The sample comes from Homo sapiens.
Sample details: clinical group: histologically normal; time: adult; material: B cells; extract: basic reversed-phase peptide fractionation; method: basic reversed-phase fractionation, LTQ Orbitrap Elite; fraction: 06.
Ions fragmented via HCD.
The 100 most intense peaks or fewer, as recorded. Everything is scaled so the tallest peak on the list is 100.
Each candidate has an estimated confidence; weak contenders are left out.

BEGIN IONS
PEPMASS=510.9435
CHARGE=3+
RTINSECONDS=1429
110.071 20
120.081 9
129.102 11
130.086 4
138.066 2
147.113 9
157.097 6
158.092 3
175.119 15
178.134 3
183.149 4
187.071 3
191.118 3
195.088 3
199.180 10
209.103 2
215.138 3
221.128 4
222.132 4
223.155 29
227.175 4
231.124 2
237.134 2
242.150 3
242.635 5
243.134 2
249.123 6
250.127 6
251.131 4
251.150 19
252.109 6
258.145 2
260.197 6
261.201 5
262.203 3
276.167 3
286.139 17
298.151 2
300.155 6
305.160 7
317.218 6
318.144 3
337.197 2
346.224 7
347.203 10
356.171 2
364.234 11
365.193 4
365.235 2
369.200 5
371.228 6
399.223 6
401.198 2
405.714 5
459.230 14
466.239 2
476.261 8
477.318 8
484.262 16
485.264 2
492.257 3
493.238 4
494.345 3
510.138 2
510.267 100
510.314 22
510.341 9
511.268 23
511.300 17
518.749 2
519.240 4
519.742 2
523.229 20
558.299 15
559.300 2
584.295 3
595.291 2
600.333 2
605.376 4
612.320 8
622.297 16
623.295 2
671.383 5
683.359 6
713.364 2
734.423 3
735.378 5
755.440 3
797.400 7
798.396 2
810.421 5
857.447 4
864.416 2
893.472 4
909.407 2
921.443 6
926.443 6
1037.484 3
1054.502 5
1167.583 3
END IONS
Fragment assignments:
175.12,y1
276.17,y2
347.20,y3
484.26,y4
242.64,y4²⁺
612.32,y5
683.36,y6
797.40,y7
926.44,y8
1054.50,y9
1167.58,y10
584.30,y10²⁺
251.15,b2
364.23,b3
477.32,b4
605.38,b5
734.42,b6
158.09,y1-NH3
595.29,y5-NH3
298.15,y5-NH3²⁺
1037.48,y9-NH3
518.75,y9-H2O²⁺
519.24,y9-NH3²⁺
346.22,b3-H2O
223.16,a2
110.07,immonium H
243.13,y4²⁺ isotope
365.24,b3 isotope
485.26,y4 isotope
519.74,y9-NH3²⁺ isotope
Peptide call: HIILQENAQHATR
Assignment confidence: 0.99
PTMs: none; Calculated mass: 1529.8063 Da; Error: +1.6 ppm; Share of listed intensity explained: 30%; Protein match: CWF19-like protein 1 (CWF19L1, Q69YN2); Position in protein: 210-222; Protein's organism: Homo sapiens; Residues whose order the peaks leave open: H1-I2